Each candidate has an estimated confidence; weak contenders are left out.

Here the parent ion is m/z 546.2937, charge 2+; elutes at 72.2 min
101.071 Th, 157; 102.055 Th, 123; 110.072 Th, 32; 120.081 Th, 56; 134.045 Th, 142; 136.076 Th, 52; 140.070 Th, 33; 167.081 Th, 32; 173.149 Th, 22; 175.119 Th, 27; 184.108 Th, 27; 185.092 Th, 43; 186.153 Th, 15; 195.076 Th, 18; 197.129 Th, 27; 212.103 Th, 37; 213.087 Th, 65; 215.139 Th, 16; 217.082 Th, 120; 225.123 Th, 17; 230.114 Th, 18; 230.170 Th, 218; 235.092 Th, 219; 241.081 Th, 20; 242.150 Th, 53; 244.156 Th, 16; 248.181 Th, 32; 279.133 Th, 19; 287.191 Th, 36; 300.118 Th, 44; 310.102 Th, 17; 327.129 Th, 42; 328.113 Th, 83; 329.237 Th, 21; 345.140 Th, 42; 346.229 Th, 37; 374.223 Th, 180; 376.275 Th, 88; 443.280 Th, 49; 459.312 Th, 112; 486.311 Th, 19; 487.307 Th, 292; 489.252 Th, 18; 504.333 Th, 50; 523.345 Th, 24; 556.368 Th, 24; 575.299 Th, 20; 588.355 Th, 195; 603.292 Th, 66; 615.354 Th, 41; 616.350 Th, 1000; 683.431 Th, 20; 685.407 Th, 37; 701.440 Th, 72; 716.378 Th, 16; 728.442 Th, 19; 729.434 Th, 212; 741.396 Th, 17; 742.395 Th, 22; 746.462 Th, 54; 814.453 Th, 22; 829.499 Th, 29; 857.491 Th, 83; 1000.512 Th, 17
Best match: (+229.16)-GSLELQTD
Chance of being right: 99%
Matched intensity: 71% | Backbone bonds with an ion: 7 of 7 | Neutral mass: 1090.573 Da | Peptide ends: one end was not made by the enzyme
Peak identities:
mz,ion
134.045,y1
235.092,y2
287.191,b1
374.223,b2
487.307,b3
616.350,b4
729.434,b5
857.491,b6
217.082,y2-H2O
345.140,y3-H2O
346.229,a2
459.312,a3
588.355,a4
701.440,a5
829.499,a6
212.103,internal-QT-H2O
230.114,internal-QT
242.150,internal-LQ
101.071,imm Q
102.055,imm E
230.170,whole tag

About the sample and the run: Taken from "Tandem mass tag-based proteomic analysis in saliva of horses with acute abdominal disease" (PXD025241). The sample was prepared from Equus caballus. The sample: material: saliva; mixed conditions: acute abdominal disease and healthy horses with pooled internal standard. The proteins underwent trypsin digestion. Instrument | Q Exactive Plus.